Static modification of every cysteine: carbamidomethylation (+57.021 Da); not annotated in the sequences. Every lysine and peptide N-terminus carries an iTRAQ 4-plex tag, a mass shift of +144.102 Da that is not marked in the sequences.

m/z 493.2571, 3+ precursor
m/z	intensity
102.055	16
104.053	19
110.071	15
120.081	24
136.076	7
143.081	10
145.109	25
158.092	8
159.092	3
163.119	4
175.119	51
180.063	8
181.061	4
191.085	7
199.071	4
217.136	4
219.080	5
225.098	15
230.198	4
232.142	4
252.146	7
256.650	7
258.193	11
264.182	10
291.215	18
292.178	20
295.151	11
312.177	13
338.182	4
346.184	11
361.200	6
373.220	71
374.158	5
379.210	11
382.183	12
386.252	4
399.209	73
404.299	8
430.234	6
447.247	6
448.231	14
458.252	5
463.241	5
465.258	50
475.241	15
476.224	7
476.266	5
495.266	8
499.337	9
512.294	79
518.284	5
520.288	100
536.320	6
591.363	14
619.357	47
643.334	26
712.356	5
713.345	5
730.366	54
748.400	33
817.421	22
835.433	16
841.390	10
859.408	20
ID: LDFVESMLSHR (firm, 99%)
Calculated monoisotopic mass: 1476.7517 Da; Error: -1.5 ppm; Share of listed intensity explained: 75%; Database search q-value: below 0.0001; From protein: Deleted in lung and esophageal cancer 1 (Dlec1, D3Z6E8); Location: 1162-1172; Organism: Mus musculus; Order not fixed by the main ion series: none
Annotated peaks: 102.055 -> imm E; 104.053 -> imm M; 110.071 -> imm H; 120.081 -> imm F; 145.109 -> intact tag; 158.092 -> y1-NH3; 175.119 -> y1; 191.085 -> internal-SM-CO; 219.080 -> internal-SM; 225.098 -> internal-SH; 230.198 -> a1; 256.650 -> y4²⁺; 258.193 -> b1; 295.151 -> y2-NH3; 312.177 -> y2; 338.182 -> internal-LSH; 373.220 -> b2; 382.183 -> y3-NH3; 399.209 -> y3; 495.266 -> y4-NH3; 512.294 -> y4; 520.288 -> b3; 591.363 -> a4; 619.357 -> b4; 643.334 -> y5; 712.356 -> y6-H2O; 713.345 -> y6-NH3; 730.366 -> y6; 748.400 -> b5; 817.421 -> b6-H2O; 835.433 -> b6; 841.390 -> y7-H2O; 859.408 -> y7

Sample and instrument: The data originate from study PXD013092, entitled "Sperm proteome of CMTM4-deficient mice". The biological source of the sample is Mus musculus. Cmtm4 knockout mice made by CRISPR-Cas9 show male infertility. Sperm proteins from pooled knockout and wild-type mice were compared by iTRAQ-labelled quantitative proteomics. Cleaved with trypsin. Acquisition was done on Q Exactive.